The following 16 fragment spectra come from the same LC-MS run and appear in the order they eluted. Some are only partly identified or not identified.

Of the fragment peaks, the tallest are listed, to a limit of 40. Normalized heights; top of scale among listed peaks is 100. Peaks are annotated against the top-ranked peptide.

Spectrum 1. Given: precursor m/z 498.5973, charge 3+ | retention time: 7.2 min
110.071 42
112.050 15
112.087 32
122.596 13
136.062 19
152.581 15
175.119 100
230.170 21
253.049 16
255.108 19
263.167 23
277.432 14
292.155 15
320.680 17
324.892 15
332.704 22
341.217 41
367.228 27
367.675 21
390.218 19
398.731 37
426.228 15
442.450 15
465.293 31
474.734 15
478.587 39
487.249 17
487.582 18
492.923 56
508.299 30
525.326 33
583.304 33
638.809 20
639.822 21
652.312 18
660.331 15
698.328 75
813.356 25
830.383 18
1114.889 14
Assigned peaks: 175.119 is y1 | 525.326 is y4 | 263.167 is y4++ | 341.217 is y5++ | 398.731 is y6++ | 367.228 is b1 | 583.304 is b3 | 292.155 is b3++ | 698.328 is b4 | 813.356 is b5 | 660.331 is b9++ | 508.299 is y4-NH3 | 332.704 is y5-NH3++ | 390.218 is y6-NH3++ | 492.923 is parent-NH3+++ | 110.071 is Imm-H | 112.087 is Imm-R-NH3 | 230.170 is whole tag
Peptide: [TMT6plex]-HTDDDRPPRR
Certainty: 99%

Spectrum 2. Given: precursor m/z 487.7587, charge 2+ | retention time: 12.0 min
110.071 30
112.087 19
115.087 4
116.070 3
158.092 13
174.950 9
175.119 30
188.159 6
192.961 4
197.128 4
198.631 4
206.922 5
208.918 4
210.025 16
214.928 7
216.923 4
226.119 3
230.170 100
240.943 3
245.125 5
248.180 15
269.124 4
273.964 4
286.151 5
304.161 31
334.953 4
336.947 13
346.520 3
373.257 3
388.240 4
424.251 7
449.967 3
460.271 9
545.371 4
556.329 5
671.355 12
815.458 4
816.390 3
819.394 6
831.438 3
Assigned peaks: 175.119 is y1 | 304.161 is y2 | 388.240 is b2 | 556.329 is b4 | 671.355 is b5 | 158.092 is y1-NH3 | 286.151 is y2-H2O | 112.087 is Imm-R-NH3 | 230.170 is whole tag
Peptide: [TMT6plex]-GTPADER
Certainty: 95%

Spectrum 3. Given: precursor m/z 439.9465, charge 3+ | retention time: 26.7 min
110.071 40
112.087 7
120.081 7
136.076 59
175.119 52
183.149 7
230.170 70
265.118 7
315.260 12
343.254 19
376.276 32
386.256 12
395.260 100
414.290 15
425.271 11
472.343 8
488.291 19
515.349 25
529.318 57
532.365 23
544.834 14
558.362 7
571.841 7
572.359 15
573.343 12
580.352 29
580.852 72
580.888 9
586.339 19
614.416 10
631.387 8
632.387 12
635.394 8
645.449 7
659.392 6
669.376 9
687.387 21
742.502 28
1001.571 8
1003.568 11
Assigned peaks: 175.119 is y1 | 395.260 is y5++ | 488.291 is y7++ | 343.254 is b1 | 414.290 is b2 | 529.318 is b3 | 586.339 is b4 | 687.387 is b5 | 572.359 is b7++ | 515.349 is y2-NH3 | 614.416 is y3-NH3 | 386.256 is y5-H2O++ | 669.376 is b5-H2O | 315.260 is a1 | 659.392 is a5 | 112.087 is Imm-R-NH3 | 230.170 is whole tag
Peptide: [TMT6plex]-IADGTVK[TMT6plex]R
Certainty: 99%

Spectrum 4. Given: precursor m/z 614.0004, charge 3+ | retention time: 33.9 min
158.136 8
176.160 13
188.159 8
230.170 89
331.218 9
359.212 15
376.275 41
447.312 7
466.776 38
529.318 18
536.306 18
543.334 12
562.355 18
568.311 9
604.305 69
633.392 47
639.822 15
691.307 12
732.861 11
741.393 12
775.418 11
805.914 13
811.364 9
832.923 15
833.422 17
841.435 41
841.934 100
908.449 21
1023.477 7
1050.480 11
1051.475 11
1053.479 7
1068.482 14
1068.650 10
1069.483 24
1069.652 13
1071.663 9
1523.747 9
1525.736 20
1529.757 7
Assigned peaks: 376.275 is y1 | 562.355 is y2 | 633.392 is y3 | 908.449 is y5 | 1023.477 is y6 | 741.393 is y8++ | 359.212 is b1 | 466.776 is b4++ | 604.305 is b6++ | 639.822 is b7++ | 732.861 is b8++ | 331.218 is a1 | 230.170 is whole tag
Peptide: [TMT6plex]-ETK[TMT6plex]DC[Carbamidomethyl]DAWK[TMT6plex]
Certainty: 99%

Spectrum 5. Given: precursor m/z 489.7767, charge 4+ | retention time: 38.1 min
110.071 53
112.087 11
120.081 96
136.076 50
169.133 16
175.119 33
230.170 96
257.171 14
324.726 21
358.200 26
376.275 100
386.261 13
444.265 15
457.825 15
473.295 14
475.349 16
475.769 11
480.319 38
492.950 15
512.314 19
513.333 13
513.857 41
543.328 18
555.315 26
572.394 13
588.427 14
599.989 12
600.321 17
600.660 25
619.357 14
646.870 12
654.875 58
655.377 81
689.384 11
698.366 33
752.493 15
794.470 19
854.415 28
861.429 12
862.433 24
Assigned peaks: 175.119 is y1 | 854.415 is y7 | 492.950 is b8+++ | 543.328 is b5-NH3++ | 473.295 is a2 | 112.087 is Imm-R-NH3 | 120.081 is Imm-F | 136.076 is Imm-Y | 230.170 is whole tag
Peptide: [TMT6plex]-DRPFK[TMT6plex]PYNFSAR
Certainty: 90%

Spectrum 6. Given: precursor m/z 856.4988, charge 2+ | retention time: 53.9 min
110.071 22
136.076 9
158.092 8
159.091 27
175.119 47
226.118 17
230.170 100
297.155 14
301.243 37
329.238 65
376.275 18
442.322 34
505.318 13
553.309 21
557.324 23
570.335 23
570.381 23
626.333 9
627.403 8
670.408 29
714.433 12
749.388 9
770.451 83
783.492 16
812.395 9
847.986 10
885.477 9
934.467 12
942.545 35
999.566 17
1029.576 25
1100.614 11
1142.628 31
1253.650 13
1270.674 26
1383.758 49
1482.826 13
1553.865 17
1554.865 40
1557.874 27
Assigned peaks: 175.119 is y1 | 570.335 is y5 | 770.451 is y7 | 885.477 is y8 | 1270.674 is y12 | 1383.758 is y13 | 329.238 is b1 | 442.322 is b2 | 570.381 is b3 | 627.403 is b4 | 714.433 is b5 | 942.545 is b7 | 1029.576 is b8 | 158.092 is y1-NH3 | 553.309 is y5-NH3 | 1253.650 is y12-NH3 | 301.243 is a1 | 847.986 is parent-NH3++ | 226.118 is internal-PQ | 297.155 is internal-PQA | 230.170 is whole tag
Peptide: [TMT6plex]-VIQGSLDSLPQAVR
Certainty: 99%

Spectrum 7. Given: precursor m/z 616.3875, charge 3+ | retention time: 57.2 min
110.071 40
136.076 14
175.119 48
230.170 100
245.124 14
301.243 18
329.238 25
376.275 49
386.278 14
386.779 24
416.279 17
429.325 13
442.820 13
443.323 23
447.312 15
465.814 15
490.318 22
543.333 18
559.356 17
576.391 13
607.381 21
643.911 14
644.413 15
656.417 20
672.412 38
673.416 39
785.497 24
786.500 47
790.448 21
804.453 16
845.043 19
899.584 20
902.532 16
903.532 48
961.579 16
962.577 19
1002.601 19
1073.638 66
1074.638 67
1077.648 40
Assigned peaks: 376.275 is y1 | 804.453 is y5 | 416.279 is b3++ | 465.814 is b4++ | 230.170 is whole tag
Peptide: [TMT6plex]-K[TMT6plex]IMVLGANWK[TMT6plex]
Certainty: 90%
Looks chimeric with: [TMT6plex]-VLTEIIASR [z=2] - 175.119 is y1 | 559.356 is y5 | 672.412 is b4 | 785.497 is b5 | 902.532 is y8

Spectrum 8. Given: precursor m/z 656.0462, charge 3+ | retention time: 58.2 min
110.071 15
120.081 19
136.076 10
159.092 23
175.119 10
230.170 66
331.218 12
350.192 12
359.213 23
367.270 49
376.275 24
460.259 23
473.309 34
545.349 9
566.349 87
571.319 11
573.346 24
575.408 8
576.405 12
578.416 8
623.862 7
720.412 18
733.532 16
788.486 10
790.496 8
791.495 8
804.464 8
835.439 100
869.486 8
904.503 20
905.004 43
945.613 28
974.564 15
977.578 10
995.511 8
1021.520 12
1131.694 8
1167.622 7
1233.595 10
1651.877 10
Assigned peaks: 376.275 is y1 | 733.532 is y2 | 367.270 is y2++ | 945.613 is y4 | 473.309 is y4++ | 1131.694 is y5 | 566.349 is y5++ | 623.862 is y6++ | 804.464 is y9++ | 359.213 is b1 | 460.259 is b2 | 573.346 is b3 | 720.412 is b4 | 835.439 is b5 | 1021.520 is b6 | 1233.595 is b8 | 331.218 is a1 | 545.349 is a3 | 120.081 is Imm-F | 159.092 is Imm-W | 230.170 is whole tag
Peptide: [TMT6plex]-ETLFDWPDK[TMT6plex]K[TMT6plex]
Certainty: 99%

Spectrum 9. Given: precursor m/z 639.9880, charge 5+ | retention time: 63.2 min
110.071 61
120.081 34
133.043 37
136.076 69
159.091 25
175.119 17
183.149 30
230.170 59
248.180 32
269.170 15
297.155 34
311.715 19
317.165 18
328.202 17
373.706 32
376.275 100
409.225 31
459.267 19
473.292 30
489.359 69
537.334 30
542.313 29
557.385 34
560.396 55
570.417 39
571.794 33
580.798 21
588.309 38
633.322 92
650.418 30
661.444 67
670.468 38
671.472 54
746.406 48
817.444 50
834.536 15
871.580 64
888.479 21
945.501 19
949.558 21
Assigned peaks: 376.275 is y1 | 489.359 is y2 | 560.396 is y3 | 661.444 is y4 | 871.580 is y6 | 473.292 is b3 | 633.322 is b4 | 746.406 is b5 | 817.444 is b6 | 888.479 is b7 | 945.501 is b8 | 297.155 is internal-PAQ | 570.417 is internal-VIK[TMT6plex] | 133.043 is Imm-C(cam) | 230.170 is whole tag
Peptide: [TMT6plex]-TAAC[Carbamidomethyl]LAAGNTVVIK[TMT6plex]PAQVTPLTALK[TMT6plex]
Certainty: 90%

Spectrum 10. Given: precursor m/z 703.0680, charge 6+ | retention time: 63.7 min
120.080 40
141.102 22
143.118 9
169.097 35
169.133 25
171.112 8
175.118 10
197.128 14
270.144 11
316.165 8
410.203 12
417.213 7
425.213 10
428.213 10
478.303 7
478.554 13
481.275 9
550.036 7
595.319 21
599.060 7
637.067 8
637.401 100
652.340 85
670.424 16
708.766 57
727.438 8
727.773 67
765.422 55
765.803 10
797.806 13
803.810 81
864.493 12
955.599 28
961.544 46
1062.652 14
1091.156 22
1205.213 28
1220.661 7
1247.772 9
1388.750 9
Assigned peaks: 175.118 is y1 | 425.213 is y3 | 595.319 is y5 | 652.340 is y6 | 765.422 is y7 | 864.493 is y8 | 961.544 is y9 | 481.275 is y9++ | 1220.661 is y12 | 1388.750 is y14 | 550.036 is b8+++ | 599.060 is b9+++ | 955.599 is b10++ | 637.401 is b10+++ | 670.424 is b11+++ | 1062.652 is b12++ | 708.766 is b12+++ | 1091.156 is b13++ | 727.773 is b13+++ | 1205.213 is b15++ | 803.810 is b15+++ | 141.102 is internal-PA-CO | 143.118 is internal-GL-CO | 169.097 is internal-PA | 169.133 is internal-PV-CO | 171.112 is internal-GL | 197.128 is internal-PV | 270.144 is internal-TPA | 316.165 is internal-PAF | 417.213 is internal-PAFT | 428.213 is internal-PATGT | 120.080 is Imm-F
Peptide: [TMT6plex]-K[TMT6plex]K[TMT6plex]RPIHLSFDVDGLDPAFTPATGTPVLGGLSYR
Certainty: 99%

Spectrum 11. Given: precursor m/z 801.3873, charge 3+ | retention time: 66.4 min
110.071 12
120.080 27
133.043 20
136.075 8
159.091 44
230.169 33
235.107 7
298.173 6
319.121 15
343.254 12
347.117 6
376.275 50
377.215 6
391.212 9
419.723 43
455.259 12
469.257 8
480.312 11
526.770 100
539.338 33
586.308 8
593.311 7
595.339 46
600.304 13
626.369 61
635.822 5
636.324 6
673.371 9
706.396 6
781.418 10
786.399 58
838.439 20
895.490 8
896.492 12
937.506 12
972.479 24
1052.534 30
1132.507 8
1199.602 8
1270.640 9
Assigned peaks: 376.275 is y1 | 539.338 is y2 | 626.369 is y3 | 786.399 is y4 | 972.479 is y5 | 1132.507 is y6 | 343.254 is b1 | 480.312 is b2 | 595.339 is b3 | 298.173 is b3++ | 781.418 is b4 | 391.212 is b4++ | 838.439 is b5 | 419.723 is b5++ | 937.506 is b6 | 469.257 is b6++ | 1052.534 is b7 | 526.770 is b7++ | 1199.602 is b8 | 600.304 is b8++ | 1270.640 is b9 | 635.822 is b9++ | 319.121 is internal-C[Carbamidomethyl]W-CO | 347.117 is internal-C[Carbamidomethyl]W | 110.071 is Imm-H | 120.080 is Imm-F | 133.043 is Imm-C(cam) | 136.075 is Imm-Y | 159.091 is Imm-W | 230.169 is whole tag | 636.324 is b9++ isotope
Peptide: [TMT6plex]-LHDWGVDFAC[Carbamidomethyl]WC[Carbamidomethyl]SYK[TMT6plex]
Certainty: 99%

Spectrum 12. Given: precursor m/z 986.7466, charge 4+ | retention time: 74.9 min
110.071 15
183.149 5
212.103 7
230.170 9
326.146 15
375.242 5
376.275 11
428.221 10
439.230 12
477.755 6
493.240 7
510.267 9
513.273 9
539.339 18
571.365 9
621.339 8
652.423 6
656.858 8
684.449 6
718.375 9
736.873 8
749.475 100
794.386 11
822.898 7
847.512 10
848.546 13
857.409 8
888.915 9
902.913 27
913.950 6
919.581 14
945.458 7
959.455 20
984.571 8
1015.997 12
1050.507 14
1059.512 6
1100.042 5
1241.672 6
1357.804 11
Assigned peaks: 718.375 is b5 | 428.221 is b6++ | 477.755 is b7++ | 513.273 is b8++ | 110.071 is Imm-H | 230.170 is whole tag
Peptide: [TMT6plex]-GVTAC[Carbamidomethyl]HVALAAYLC[Carbamidomethyl]GK[TMT6plex]PDVAVYDGSWSEWFR
Certainty: 60%

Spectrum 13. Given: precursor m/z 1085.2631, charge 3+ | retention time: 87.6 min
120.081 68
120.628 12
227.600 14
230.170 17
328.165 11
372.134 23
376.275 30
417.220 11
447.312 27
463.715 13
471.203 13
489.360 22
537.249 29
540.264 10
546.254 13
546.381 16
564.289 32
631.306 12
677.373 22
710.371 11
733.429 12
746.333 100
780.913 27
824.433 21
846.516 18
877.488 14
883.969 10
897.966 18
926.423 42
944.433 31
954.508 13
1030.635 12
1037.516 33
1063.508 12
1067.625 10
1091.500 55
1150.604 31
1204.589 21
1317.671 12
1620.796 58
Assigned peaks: 376.275 is y1 | 489.360 is y2 | 733.429 is y4 | 846.516 is y5 | 1030.635 is y7 | 780.913 is b13++ | 824.433 is b14++ | 897.966 is b15++ | 954.508 is b16++ | 120.081 is Imm-F | 230.170 is whole tag
Peptide: [TMT6plex]-RGPTGVITTTMTDSFLTSQALLEDLK[TMT6plex]
Certainty: 90%
Looks chimeric with: [TMT6plex]-GSPC[Carbamidomethyl]DPTFILSC[Carbamidomethyl]APC[Carbamidomethyl]NVIC[Carbamidomethyl]SIIFQNR [z=3] - 417.220 is y3 | 564.289 is y4 | 631.306 is b4 | 677.373 is y5 | 746.333 is b5 | 877.488 is y7 | 944.433 is b7 | 1037.516 is y8 | 1091.500 is b8 | 1150.604 is y9 | 1204.589 is b9 | 1317.671 is b10 | 1620.796 is y13

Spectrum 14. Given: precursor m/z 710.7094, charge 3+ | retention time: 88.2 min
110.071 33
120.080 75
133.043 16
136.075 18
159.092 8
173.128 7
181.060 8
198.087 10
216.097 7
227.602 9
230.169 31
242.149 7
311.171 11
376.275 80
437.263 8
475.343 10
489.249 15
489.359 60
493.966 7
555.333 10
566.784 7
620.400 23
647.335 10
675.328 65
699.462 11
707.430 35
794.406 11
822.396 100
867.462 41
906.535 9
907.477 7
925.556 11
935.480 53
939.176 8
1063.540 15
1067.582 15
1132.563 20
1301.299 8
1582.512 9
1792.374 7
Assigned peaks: 376.275 is y1 | 489.359 is y2 | 620.400 is y3 | 707.430 is y4 | 867.462 is y5 | 1067.582 is y7 | 489.249 is b3 | 675.328 is b4 | 822.396 is b5 | 935.480 is b6 | 1063.540 is b7 | 1132.563 is b8-H2O | 647.335 is a4 | 794.406 is a5 | 198.087 is internal-QS-H2O | 216.097 is internal-QS | 242.149 is internal-IQ | 120.080 is Imm-F | 133.043 is Imm-C(cam) | 159.092 is Imm-W | 230.169 is whole tag
Peptide: [TMT6plex]-DGSWFIQSLC[Carbamidomethyl]SMLK[TMT6plex]
Certainty: 99%

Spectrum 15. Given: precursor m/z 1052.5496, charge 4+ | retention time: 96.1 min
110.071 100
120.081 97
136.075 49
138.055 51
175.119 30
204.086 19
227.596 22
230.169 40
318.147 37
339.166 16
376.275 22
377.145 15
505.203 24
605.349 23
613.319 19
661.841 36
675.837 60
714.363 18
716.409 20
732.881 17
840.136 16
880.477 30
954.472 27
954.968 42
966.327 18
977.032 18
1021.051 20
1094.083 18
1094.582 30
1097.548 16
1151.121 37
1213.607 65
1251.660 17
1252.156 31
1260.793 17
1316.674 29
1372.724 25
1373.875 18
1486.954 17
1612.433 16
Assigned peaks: 175.119 is y1 | 716.409 is y6 | 977.032 is y17++ | 1094.083 is y19++ | 1251.660 is y22++ | 1372.724 is y24++ | 605.349 is b3 | 880.477 is b5 | 1213.607 is b8 | 675.837 is b9++ | 954.472 is b14++ | 110.071 is Imm-H | 120.081 is Imm-F | 136.075 is Imm-Y | 230.169 is whole tag | 954.968 is b14++ isotope | 1094.582 is y19++ isotope | 1252.156 is y22++ isotope
Peptide: [TMT6plex]-LFDQFFGEHLLESDLFSTATSLSPFYLRPPSFLR
Certainty: 90%

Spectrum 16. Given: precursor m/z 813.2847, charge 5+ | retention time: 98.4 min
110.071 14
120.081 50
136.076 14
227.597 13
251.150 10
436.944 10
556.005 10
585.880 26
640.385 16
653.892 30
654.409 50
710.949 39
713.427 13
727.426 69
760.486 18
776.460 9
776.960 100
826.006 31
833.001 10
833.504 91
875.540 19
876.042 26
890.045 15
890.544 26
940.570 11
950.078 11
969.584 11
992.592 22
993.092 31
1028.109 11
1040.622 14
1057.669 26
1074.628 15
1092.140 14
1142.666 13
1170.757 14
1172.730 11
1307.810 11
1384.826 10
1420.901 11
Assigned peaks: 1057.669 is y8 | 1170.757 is y9 | 585.880 is y9++ | 1307.810 is y10 | 654.409 is y10++ | 1420.901 is y11 | 710.949 is y11++ | 760.486 is y12++ | 826.006 is y13++ | 875.540 is y14++ | 992.592 is y16++ | 1028.109 is y17++ | 1092.140 is y19++ | 1142.666 is y20++ | 653.892 is b8++ | 727.426 is b9++ | 776.960 is b10++ | 833.504 is b11++ | 890.045 is b12++ | 940.570 is b13++ | 1074.628 is b17-H2O++ | 251.150 is internal-LH | 110.071 is Imm-H | 120.081 is Imm-F | 136.076 is Imm-Y | 876.042 is y14++ isotope | 890.544 is b12++ isotope | 993.092 is y16++ isotope
Peptide: [TMT6plex]-AVLSK[TMT6plex]EYGFVLLTGAASFVMVLHLAINVGK[TMT6plex]AR
Certainty: 90%

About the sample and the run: The sample analysed here came from Mus musculus. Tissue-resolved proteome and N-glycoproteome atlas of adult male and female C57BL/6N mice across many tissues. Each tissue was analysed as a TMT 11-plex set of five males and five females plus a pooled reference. Recorded for this sample: strain: C57BL/6N; sex: male and female mixed in TMT set. Proteolytic enzyme: trypsin. The measurements used Orbitrap Exploris 240 as the mass spectrometer and HCD for fragmentation.